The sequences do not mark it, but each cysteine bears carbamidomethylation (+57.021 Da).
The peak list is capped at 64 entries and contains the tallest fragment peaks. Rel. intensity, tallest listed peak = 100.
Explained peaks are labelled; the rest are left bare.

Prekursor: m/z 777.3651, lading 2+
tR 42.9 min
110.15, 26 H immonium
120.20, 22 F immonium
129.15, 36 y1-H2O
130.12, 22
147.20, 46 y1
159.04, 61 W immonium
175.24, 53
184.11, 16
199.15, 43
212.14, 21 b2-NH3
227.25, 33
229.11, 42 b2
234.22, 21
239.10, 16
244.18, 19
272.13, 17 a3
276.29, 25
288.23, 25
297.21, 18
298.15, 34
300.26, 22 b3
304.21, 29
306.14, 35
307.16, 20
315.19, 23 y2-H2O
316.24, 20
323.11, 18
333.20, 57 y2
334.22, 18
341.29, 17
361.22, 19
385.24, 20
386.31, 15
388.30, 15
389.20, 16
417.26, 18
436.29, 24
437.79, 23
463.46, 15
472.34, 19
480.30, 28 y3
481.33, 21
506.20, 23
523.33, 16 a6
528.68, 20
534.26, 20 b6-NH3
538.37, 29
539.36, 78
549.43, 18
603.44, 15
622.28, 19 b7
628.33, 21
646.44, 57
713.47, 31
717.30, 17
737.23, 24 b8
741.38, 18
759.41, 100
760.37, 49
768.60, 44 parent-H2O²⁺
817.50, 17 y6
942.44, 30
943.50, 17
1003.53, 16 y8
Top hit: NNAGGHAN(deam)HSLFWK
Posterior probability: 98%
Close rivals: none found
PTMs: deamidation on N8
Molecular formula: C69H96N22O20
Monoisotopic mass: 1552.7171 Da
Precursor error: -0.9 ppm
Measured neutral mass: 1552.716 Da
Order taken from the database: G4-H6, H9-L11

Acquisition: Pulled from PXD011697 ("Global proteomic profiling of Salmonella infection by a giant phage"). Sample organism: Salmonella phage SPN3US. Digestion of the proteins employed trypsin. Analysis was carried out on Orbitrap Fusion Lumos. Low-resolution MS/MS; allow 0.5 m/z on fragment masses.